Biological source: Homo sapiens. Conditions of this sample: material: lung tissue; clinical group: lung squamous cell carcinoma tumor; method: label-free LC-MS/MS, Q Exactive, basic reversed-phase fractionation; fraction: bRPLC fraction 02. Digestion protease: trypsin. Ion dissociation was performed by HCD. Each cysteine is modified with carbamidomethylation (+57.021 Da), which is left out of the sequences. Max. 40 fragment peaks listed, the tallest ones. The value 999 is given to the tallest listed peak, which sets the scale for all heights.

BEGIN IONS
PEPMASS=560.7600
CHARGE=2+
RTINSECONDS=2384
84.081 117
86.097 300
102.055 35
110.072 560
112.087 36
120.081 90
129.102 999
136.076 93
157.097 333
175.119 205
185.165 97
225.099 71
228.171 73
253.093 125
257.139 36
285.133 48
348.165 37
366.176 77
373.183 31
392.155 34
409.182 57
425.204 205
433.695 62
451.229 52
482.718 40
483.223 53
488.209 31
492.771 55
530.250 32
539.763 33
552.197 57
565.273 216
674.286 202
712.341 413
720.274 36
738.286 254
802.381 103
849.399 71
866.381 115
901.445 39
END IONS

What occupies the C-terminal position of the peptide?
Arginine (R).

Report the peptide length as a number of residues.
The peptide is 8 residues long.

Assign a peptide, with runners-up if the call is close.
(carb)-LDHFNFER (very high, 99%)

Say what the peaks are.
[(129.102, "a1"), (110.072, "imm. H"), (712.341, "y5"), (157.097, "b1"), (86.097, "imm. L/I"), (565.273, "y4"), (425.204, "y6(2+)"), (175.119, "y1"), (253.093, "DH internal"), (120.081, "imm. F"), (849.399, "y6"), (225.099, "DH-28 internal"), (409.182, "b3"), (451.229, "y3"), (285.133, "HF internal"), (482.718, "y7(2+)"), (348.165, "y5-17(2+)"), (257.139, "HF-28 internal"), (112.087, "imm. R-17"), (102.055, "imm. E")]